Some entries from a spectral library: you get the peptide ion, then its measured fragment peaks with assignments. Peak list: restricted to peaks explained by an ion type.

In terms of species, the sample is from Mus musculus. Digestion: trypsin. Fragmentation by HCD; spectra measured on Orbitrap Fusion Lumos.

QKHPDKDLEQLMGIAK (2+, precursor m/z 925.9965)
#1 218.150=35 (y2)
#2 235.119=15 (internal HP)
#3 239.150=58 (b2-18)
#4 240.134=30 (b2-17)
#5 257.161=17 (b2)
#6 376.210=28 (b3-18)
#7 388.257=32 (y4)
#8 394.219=29 (b3)
#9 519.298=20 (y5)
#10 632.379=13 (y6)
#11 658.334=13 (b11-17^2+)
#12 698.334=11 (internal PDKDLE)
#13 729.387=22 (y13^2+)
#14 752.370=19 (b13-17^2+)
#15 788.911=26 (y14-18^2+)
#16 797.917=34 (y14^2+)
#17 916.988=43 (prec-18^2+)
#18 917.484=84 (prec-17^2+)
#19 945.471=13 (b8-17)
#20 1117.584=11 (y10)
#21 1245.687=20 (y11)
#22 1315.659=12 (b11-17)
#23 1457.763=100 (y13)
Estimated probability: 0.99

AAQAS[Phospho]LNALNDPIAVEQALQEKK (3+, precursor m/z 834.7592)
#1 271.139=46 (b3)
#2 275.209=24 (y2)
#3 282.182=27 (internal PIA)
#4 299.171=21 (internal LNA)
#5 524.286=25 (b6-98)
#6 638.329=24 (b7-98)
#7 645.393=21 (y5)
#8 677.390=39 (y12^2+)
#9 709.366=18 (b8-98)
#10 716.428=24 (y6)
#11 791.932=21 (y14^2+)
#12 844.495=22 (y7)
#13 883.990=24 (y16^2+)
#14 884.488=32 (y16^2+ M+1)
#15 973.528=71 (y8)
#16 1051.506=24 (b11-98)
#17 1067.568=24 (y20-98^2+)
#18 1072.601=41 (y9)
#19 1143.635=100 (y10)
#20 1353.767=85 (y12)
Estimated probability: 0.99

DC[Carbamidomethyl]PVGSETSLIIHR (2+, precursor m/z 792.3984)
#1 175.119=39 (y1)
#2 248.069=10 (a2)
#3 254.150=16 (internal PVG)
#4 276.065=39 (b2)
#5 312.179=19 (y2)
#6 425.262=16 (y3)
#7 538.347=11 (y4)
#8 654.868=17 (y12^2+)
#9 738.461=12 (y6)
#10 839.512=24 (y7)
#11 968.551=12 (y8)
#12 1055.585=20 (y9)
#13 1095.593=7 (y10-17)
#14 1112.606=100 (y10)
#15 1211.667=17 (y11)
#16 1308.723=31 (y12)
#17 1309.728=33 (y12 M+1)
Estimated probability: 0.99

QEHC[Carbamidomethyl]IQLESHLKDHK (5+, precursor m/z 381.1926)
#1 266.160=58 (y2-18)
#2 284.172=80 (y2)
#3 336.131=50 (internal ESH-18)
#4 354.142=25 (internal ESH)
#5 378.142=100 (b3-17)
#6 389.222=31 (y6^2+)
#7 389.670=18 (b6-18^2+)
#8 395.166=34 (b3)
#9 399.198=37 (y3)
#10 488.256=37 (y8-18^2+)
#11 494.271=39 (internal HLKD)
#12 497.264=20 (y8^2+)
#13 509.282=25 (y4-18)
#14 527.294=22 (y4)
#15 538.174=81 (b4-17)
#16 555.198=47 (b4)
#17 622.364=31 (y5-18)
#18 640.380=33 (y5)
#19 668.281=21 (b5)
Estimated probability: 0.99